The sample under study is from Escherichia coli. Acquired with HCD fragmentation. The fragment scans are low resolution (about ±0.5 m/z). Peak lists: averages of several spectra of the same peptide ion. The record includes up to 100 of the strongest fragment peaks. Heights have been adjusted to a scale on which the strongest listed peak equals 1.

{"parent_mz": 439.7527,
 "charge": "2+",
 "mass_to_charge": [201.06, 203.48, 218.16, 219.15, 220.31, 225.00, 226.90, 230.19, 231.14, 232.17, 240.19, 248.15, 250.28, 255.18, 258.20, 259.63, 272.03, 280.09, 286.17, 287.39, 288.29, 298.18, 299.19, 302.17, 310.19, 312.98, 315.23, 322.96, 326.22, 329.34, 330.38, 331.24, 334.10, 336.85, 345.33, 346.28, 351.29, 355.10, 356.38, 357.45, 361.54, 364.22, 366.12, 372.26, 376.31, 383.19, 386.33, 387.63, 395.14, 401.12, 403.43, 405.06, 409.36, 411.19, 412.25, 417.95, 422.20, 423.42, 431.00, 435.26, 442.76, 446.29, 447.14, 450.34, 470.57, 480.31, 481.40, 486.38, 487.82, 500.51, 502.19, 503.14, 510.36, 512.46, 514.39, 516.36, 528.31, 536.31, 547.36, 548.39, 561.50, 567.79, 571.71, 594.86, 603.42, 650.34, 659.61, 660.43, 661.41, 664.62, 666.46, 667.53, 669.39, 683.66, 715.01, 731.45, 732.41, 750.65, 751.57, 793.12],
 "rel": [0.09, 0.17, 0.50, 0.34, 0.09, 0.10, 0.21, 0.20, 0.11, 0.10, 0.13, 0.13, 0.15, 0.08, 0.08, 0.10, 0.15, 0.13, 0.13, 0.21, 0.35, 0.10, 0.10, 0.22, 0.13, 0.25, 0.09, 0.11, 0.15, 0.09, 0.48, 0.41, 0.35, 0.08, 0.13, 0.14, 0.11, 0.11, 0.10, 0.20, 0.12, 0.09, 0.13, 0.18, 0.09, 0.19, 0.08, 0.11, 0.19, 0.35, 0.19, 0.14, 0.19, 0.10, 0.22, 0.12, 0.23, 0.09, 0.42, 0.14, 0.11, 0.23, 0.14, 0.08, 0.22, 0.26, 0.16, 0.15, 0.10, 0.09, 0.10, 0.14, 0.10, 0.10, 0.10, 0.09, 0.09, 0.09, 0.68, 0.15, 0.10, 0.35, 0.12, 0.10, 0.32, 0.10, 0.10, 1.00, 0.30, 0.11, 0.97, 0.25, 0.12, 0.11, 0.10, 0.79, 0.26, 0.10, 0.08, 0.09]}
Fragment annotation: 218.16 is y2 | 446.29 is y4 | 547.36 is y5 | 660.43 is y6 | 731.45 is y7 | 431.00 is prec-H2O++
Leading candidate: FALTDIAK
Conf.: firm, 99%
Not ruled out: none in contention
Mods: none | Molecular formula: C41H67N9O12 | Calculated monoisotopic mass: 877.4909 Da | Cleavages seen: 5 of 7 | Species: Escherichia coli | Order not shown by the fragments: D5-I6, A7-K8